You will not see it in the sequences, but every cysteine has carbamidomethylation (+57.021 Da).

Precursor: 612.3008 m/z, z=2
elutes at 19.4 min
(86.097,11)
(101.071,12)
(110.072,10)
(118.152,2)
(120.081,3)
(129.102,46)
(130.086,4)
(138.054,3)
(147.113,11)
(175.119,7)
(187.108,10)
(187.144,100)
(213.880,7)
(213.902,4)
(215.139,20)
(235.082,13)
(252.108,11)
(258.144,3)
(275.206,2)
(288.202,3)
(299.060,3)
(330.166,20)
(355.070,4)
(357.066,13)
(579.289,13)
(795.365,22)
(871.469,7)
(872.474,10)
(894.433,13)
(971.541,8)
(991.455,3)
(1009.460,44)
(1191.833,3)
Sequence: TIDVTDCGSKK
How sure: very high, 99%
Close rivals: none
Modifications: only the fixed ones
Molecular formula: C49H86N14O20S
Theoretical neutral mass: 1222.5864 Da
Precursor error: +0.6 ppm
Matched intensity: 69%
Bond coverage: 6 of 10
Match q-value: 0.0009
Source protein: Ferric-chelate reductase 1 (DPMN_083822, A0A9D3Y9H5)
Measured neutral mass: 1222.587 Da
Order not fixed by the main ion series: T1-I2, T5-D6, C7-S9
Peak annotations:
ion	m/z
y1	147.113
y2	275.206
y5	579.289
y7	795.365
y8	894.433
y9	1009.460
b2	215.139
b3	330.166
y1-H2O	129.102
y1-NH3	130.086
y9-H2O	991.455
a2	187.144
imm(L/I)	86.097

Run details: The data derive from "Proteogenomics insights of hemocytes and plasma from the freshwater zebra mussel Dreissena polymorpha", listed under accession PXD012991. The biological material was derived from Dreissena polymorpha. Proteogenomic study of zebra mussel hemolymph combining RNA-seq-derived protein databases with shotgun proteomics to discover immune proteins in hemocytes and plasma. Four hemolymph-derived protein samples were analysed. Proteolytic enzyme: trypsin. The mass spectrometer used for acquisition was Q Exactive.